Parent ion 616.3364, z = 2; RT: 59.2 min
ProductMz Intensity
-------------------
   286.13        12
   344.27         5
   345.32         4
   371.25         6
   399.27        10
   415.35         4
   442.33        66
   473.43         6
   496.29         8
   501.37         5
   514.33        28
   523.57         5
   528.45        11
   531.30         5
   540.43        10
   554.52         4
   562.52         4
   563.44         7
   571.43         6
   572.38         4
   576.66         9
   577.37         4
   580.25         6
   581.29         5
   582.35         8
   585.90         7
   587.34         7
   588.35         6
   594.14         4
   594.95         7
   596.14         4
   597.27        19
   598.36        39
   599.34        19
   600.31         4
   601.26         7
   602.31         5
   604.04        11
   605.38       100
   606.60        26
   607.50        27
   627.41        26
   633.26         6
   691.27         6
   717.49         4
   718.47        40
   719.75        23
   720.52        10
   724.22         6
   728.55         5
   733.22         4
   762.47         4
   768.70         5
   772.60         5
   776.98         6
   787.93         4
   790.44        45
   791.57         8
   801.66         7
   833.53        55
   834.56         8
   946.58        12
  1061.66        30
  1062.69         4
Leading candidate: AVDLDIYPGLR, confident
Modified residues: none
Elemental formula: C56H90N14O17
Bond coverage: 6 of 10
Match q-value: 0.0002
Precursor neutral mass: 1230.658 Da
Order not fixed by the main ion series: A1-V2, P8-R11
Explained peaks:
286.13: b3
371.25: a4
399.27: b4
442.33: y4
496.29: b5-H2O
514.33: b5
531.30: y9++
587.34: y5-H2O
605.38: y5
607.50: precursor-H2O++
627.41: b6
718.47: y6
762.47: a7
790.44: b7
791.57: b7 isotope
833.53: y7
834.56: y7 isotope
946.58: y8
1061.66: y9
1062.69: y9 isotope

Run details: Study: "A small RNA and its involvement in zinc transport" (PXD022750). This one is from Haloferax volcanii. Cells lysed by sonication; cytosolic and membrane fractions separated by ultracentrifugation; 20 µg protein by 1D SDS-PAGE, 10 gel slices, in-gel trypsin digestion; C18 nano-LC (EASY-nLC II), 86 min gradient, LTQ Orbitrap Velos Pro, label-free. Conditions of this sample: strain: H66; genotype: wild type; material: cells; extract: cytosolic fraction; medium: Hv-Ca medium with uracil; time: exponential phase (OD650 0.6-0.74). Proteolysis was carried out with trypsin. Mass spectrometer LTQ Orbitrap Velos, fragmentation CID. Low-resolution MS/MS; allow 0.5 m/z on fragment masses.